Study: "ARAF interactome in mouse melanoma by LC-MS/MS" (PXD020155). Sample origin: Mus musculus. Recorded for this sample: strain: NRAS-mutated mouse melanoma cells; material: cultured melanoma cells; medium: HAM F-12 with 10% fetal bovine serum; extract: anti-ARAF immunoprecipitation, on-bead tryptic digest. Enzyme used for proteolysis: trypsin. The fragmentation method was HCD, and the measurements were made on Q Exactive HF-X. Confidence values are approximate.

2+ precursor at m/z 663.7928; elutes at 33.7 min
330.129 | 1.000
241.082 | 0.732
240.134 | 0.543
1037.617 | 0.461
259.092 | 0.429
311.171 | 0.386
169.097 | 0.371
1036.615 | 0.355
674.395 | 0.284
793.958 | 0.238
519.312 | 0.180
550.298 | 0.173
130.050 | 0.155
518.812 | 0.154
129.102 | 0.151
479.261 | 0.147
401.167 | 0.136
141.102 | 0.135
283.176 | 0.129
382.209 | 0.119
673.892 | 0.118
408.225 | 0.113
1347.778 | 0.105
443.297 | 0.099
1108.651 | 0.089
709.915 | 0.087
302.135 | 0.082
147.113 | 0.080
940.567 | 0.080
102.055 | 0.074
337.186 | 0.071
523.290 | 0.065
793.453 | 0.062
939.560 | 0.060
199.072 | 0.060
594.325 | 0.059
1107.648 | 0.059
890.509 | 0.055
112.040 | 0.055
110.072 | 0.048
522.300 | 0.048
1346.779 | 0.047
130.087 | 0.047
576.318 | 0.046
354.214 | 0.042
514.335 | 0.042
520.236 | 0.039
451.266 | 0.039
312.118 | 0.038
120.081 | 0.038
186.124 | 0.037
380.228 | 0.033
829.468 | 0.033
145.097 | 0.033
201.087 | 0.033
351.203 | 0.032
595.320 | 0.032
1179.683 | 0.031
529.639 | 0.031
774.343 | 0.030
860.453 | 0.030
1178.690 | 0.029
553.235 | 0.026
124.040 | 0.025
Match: TADHQYMEGFK
Confidence: good
Alternatives: -
Share of listed intensity explained: 7%; Bond coverage: 4 of 10; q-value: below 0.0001; Protein match: Hsp90 co-chaperone Cdc37 (Cdc37, Q61081); Residues: 244-254; Order not shown by the fragments: T1-D3, H4-Q5, Y6-E8, G9-F10
Identified fragments:
330.129 | 1.000 n/a
241.082 | 0.732 n/a
240.134 | 0.543 n/a
1037.617 | 0.461 n/a
259.092 | 0.429 n/a
311.171 | 0.386 n/a
169.097 | 0.371 n/a
1036.615 | 0.355 n/a
674.395 | 0.284 n/a
793.958 | 0.238 n/a
519.312 | 0.180 n/a
550.298 | 0.173 n/a
130.050 | 0.155 n/a
518.812 | 0.154 n/a
129.102 | 0.151 y1-H2O
479.261 | 0.147 n/a
401.167 | 0.136 n/a
141.102 | 0.135 n/a
283.176 | 0.129 n/a
382.209 | 0.119 n/a
673.892 | 0.118 n/a
408.225 | 0.113 n/a
1347.778 | 0.105 n/a
443.297 | 0.099 n/a
1108.651 | 0.089 n/a
709.915 | 0.087 n/a
302.135 | 0.082 n/a
147.113 | 0.080 y1
940.567 | 0.080 n/a
102.055 | 0.074 imm E
337.186 | 0.071 n/a
523.290 | 0.065 n/a
793.453 | 0.062 n/a
939.560 | 0.060 n/a
199.072 | 0.060 n/a
594.325 | 0.059 n/a
1107.648 | 0.059 n/a
890.509 | 0.055 n/a
112.040 | 0.055 n/a
110.072 | 0.048 imm H
522.300 | 0.048 n/a
1346.779 | 0.047 n/a
130.087 | 0.047 y1-NH3
576.318 | 0.046 n/a
354.214 | 0.042 n/a
514.335 | 0.042 n/a
520.236 | 0.039 y8++
451.266 | 0.039 n/a
312.118 | 0.038 n/a
120.081 | 0.038 imm F
186.124 | 0.037 n/a
380.228 | 0.033 n/a
829.468 | 0.033 n/a
145.097 | 0.033 a2
201.087 | 0.033 n/a
351.203 | 0.032 y3
595.320 | 0.032 n/a
1179.683 | 0.031 n/a
529.639 | 0.031 n/a
774.343 | 0.030 y6
860.453 | 0.030 n/a
1178.690 | 0.029 n/a
553.235 | 0.026 b5
124.040 | 0.025 n/a